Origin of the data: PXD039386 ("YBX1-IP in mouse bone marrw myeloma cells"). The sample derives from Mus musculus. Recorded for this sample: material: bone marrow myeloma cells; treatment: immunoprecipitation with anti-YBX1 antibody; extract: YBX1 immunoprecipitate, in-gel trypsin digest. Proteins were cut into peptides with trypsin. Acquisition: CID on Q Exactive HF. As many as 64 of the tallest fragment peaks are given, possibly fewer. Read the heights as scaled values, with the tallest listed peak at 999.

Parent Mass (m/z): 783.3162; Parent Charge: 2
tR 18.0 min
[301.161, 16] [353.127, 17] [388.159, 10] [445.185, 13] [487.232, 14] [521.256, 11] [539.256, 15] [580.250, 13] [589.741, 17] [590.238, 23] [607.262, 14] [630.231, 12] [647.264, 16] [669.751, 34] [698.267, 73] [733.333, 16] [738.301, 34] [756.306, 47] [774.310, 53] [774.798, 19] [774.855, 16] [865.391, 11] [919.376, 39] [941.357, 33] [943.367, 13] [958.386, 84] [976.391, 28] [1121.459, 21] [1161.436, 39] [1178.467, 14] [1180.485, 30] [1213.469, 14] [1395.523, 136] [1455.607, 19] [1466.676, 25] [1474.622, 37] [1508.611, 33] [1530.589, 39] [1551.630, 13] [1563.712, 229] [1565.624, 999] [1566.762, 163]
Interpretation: no peptide assigned
Precursor neutral mass: 1564.618 Da